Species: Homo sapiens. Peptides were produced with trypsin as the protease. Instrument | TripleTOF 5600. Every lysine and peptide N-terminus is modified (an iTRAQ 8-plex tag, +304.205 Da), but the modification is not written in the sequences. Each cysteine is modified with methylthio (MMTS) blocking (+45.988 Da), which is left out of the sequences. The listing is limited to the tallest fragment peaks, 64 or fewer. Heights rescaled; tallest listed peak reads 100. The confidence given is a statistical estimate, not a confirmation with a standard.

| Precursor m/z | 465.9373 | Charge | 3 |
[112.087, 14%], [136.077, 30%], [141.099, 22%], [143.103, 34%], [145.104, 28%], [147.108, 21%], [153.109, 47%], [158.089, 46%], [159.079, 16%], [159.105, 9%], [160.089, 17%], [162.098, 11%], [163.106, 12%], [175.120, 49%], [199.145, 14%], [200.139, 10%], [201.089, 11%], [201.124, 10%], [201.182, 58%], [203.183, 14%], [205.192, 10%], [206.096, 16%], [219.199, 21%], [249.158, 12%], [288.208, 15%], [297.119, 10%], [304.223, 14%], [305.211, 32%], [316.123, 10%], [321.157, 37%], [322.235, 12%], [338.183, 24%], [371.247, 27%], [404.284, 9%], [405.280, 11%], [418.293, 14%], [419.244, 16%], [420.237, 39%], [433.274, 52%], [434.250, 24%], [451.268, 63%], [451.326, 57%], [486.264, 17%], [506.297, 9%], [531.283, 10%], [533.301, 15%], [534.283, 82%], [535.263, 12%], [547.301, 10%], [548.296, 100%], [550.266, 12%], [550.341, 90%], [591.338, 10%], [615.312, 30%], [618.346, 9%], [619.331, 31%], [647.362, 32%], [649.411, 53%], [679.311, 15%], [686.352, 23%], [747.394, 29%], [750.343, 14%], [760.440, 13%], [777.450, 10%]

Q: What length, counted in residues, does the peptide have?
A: 9 residues.

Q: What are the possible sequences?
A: QDAQVVLYR
Match probability: 99%

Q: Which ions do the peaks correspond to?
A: 112.087 R-NH3 immonium | 136.077 Y immonium | 175.120 y(1) | 305.211 cleaved tag | 321.157 y(2)-NH3 | 338.183 y(2) | 405.280 a(1) | 433.274 b(1) | 451.268 y(3) | 533.301 y(4)-NH3 | 548.296 b(2) | 550.341 y(4) | 591.338 a(3) | 619.331 b(3) | 649.411 y(5) | 747.394 b(4) | 760.440 y(6)-NH3 | 777.450 y(6)